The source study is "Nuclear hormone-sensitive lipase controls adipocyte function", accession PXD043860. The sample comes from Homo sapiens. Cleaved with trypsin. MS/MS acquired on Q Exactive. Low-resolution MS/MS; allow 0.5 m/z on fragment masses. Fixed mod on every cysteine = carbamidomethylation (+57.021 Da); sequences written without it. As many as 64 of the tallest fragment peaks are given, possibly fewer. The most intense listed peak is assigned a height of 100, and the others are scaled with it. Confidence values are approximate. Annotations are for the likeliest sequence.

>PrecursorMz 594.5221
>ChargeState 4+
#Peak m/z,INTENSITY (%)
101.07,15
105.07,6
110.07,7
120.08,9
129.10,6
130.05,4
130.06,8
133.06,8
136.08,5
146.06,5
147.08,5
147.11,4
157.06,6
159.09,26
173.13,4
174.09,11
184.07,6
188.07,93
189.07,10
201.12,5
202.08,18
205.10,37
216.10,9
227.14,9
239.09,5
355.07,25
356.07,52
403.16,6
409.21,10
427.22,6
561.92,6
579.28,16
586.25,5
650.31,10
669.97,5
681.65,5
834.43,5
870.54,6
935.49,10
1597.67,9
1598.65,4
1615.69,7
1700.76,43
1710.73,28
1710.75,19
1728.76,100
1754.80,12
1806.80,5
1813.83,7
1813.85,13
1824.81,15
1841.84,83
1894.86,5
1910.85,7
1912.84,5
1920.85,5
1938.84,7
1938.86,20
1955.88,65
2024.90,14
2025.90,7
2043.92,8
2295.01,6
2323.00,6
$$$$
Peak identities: none
Match: no reliable match
Neutral mass: 2374.059 Da